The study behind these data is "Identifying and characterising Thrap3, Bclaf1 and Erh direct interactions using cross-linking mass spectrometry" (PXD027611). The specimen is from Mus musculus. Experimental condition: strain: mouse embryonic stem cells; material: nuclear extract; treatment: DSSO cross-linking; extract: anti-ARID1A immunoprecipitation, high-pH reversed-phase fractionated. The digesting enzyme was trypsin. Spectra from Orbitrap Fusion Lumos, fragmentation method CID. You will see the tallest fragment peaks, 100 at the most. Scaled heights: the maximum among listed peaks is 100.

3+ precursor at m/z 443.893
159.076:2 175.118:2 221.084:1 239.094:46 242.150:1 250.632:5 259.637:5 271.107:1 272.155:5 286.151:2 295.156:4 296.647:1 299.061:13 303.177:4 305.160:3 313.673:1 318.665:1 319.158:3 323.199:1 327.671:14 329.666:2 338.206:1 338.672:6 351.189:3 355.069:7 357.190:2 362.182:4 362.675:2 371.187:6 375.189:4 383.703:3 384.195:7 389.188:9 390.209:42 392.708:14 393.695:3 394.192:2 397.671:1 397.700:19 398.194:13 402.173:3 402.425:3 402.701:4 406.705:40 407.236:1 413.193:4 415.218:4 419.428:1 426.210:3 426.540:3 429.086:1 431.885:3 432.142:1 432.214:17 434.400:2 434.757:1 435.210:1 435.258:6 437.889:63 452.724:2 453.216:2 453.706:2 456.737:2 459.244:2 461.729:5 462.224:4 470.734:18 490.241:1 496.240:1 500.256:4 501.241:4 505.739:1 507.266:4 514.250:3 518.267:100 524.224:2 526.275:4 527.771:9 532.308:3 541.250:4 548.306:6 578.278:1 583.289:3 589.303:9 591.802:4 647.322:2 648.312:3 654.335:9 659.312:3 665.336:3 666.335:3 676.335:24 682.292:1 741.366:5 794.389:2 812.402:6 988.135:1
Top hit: FQHIQSAQSQR (secure)
PTMs: none
Elemental formula: C56H88N20O18
Theoretical neutral mass: 1328.6585 Da
Precursor neutral mass: 1328.657 Da
Residues whose order the peaks leave open: none
Annotation:
175.118	y1
303.177	y2
390.209	y3
518.267	y4
259.637	y4²⁺
589.303	y5
295.156	y5²⁺
676.335	y6
338.672	y6²⁺
402.701	y7²⁺
459.244	y8²⁺
527.771	y9²⁺
591.802	y10²⁺
413.193	b3
526.275	b4
654.335	b5
327.671	b5²⁺
741.366	b6
371.187	b6²⁺
812.402	b7
406.705	b7²⁺
470.734	b8²⁺
514.250	b9²⁺
578.278	b10²⁺
286.151	y2-NH3
500.256	y4-H2O
501.241	y4-NH3
250.632	y4-H2O²⁺
659.312	y6-NH3
329.666	y6-H2O²⁺
393.695	y7-H2O²⁺
394.192	y7-NH3²⁺
583.289	y10-NH3²⁺
318.665	b5-H2O²⁺
319.158	b5-NH3²⁺
362.182	b6-H2O²⁺
362.675	b6-NH3²⁺
794.389	b7-H2O
397.700	b7-H2O²⁺
398.194	b7-NH3²⁺
461.729	b8-H2O²⁺
462.224	b8-NH3²⁺
505.739	b9-NH3²⁺
437.889	precursor-H2O³⁺
665.336	precursor²⁺
159.076	internal SA
242.150	internal IQ
507.266	internal QHIQ